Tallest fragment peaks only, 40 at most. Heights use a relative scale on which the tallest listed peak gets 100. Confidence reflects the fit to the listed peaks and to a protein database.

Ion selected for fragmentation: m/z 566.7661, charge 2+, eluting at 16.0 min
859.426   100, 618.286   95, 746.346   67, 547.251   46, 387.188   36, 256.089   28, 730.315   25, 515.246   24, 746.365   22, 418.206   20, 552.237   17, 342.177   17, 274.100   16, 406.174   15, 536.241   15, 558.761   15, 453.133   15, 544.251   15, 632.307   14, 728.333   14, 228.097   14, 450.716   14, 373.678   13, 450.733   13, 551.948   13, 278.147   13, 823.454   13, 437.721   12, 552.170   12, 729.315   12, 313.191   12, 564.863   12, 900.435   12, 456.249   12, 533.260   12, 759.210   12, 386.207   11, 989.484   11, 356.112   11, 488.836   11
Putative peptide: [Carbamidomethyl]-SEIQAEQDR
Conf.: 75%
Close rivals: none of these [25%]
Fragment ions:
ion	m/z
b2-18	256.089
b2	274.100
internal-IQA	313.191
y6(2+)	373.678
b3	387.188
y3	418.206
b4	515.246
y4	547.251
y5	618.286
y6-18	728.333
y6-17	729.315
y6	746.346
y7	859.426

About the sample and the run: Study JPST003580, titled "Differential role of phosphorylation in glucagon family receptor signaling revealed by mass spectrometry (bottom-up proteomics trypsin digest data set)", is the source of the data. The material is from Homo sapiens. Sample details: strain: FreeStyle 293-F; material: cells; treatment: biotinylated GCGR agonist; dose: 1 µM; time: 10 min. The proteins had been digested by trypsin.